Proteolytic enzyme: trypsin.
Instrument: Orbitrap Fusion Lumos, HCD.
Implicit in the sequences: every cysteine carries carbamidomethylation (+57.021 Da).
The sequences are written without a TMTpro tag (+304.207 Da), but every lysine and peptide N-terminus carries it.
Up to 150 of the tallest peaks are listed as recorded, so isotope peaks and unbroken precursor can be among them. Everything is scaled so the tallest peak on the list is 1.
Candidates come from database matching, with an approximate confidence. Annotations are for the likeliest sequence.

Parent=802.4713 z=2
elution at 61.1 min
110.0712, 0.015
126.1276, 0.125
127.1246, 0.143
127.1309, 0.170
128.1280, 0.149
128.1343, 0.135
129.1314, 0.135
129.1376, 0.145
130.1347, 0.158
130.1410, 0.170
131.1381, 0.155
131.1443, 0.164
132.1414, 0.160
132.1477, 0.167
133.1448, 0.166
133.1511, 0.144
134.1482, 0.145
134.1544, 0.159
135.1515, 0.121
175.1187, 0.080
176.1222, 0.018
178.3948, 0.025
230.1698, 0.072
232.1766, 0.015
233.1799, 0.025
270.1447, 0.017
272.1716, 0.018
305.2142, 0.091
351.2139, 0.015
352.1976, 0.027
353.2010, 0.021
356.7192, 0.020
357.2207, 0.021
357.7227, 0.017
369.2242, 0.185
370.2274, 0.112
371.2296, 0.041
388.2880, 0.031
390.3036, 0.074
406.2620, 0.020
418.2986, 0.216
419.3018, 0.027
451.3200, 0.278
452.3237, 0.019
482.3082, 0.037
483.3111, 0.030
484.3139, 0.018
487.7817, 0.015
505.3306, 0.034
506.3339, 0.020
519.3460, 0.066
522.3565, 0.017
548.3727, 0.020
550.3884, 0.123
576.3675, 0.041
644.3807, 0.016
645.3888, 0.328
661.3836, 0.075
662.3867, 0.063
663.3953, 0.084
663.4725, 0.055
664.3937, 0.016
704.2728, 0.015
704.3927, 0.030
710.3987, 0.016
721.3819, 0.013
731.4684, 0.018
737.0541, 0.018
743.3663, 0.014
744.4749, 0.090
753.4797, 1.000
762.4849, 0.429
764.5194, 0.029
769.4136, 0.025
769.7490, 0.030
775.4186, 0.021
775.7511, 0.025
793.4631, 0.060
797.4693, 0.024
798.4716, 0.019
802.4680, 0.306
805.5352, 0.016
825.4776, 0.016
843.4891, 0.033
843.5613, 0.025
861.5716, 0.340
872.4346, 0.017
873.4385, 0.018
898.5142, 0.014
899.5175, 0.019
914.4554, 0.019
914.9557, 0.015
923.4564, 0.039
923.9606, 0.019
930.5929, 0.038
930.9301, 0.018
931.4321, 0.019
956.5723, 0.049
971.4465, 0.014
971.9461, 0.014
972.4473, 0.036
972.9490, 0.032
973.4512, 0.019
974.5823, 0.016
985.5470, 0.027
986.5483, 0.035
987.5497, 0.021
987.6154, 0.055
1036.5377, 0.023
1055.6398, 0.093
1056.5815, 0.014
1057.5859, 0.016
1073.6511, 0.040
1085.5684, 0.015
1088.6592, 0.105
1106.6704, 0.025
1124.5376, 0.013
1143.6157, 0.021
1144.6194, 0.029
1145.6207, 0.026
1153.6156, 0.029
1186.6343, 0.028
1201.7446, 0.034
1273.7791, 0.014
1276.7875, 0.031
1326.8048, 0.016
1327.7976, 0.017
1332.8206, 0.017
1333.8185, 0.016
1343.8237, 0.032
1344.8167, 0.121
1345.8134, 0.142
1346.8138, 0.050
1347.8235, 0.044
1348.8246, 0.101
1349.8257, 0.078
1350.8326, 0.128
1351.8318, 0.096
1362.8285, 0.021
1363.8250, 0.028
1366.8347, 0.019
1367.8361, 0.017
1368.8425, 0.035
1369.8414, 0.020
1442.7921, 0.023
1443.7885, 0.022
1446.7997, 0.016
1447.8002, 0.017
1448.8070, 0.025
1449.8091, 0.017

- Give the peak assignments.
  451.32 y1 +K, 550.39 y2 +V, 663.47 y3 +L, 764.52 y4 +T, 861.57 y5 +P, 1186.63 y8 +TGS(ph), 418.30 b1 +I, 519.35 b2 +T, 576.37 b3 +G, 743.37 b4 +S(ph), 1153.62 b8, 843.56 y5-H2O, 930.59 y6-H3PO4, 987.62 y7-H3PO4, 1088.66 y8-H3PO4, 645.39 b4-H3PO4, 843.49 b6-H3PO4, 923.46 b6-H2O, 956.57 b7-H3PO4, 1036.54 b7-H2O, 1055.64 b8-H3PO4, 390.30 a1, 548.37 a3, 753.48 p-H3PO4++, 793.46 p-H2O++, 802.47 p++, 305.21 tag ion, 126.13 tag reporter, 127.12 tag reporter, 127.13 tag reporter, 128.13 tag reporter, 128.13 tag reporter, 129.13 tag reporter, 129.14 tag reporter, 130.13 tag reporter, 130.14 tag reporter, 131.14 tag reporter, 131.14 tag reporter, 132.14 tag reporter, 132.15 tag reporter, 133.14 tag reporter, 133.15 tag reporter, 134.15 tag reporter, 134.15 tag reporter, 135.15 tag reporter, 419.30 b1 isotope, 452.32 y1 isotope

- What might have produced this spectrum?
  ITGS(ph)PTLVK
Certainty: 99%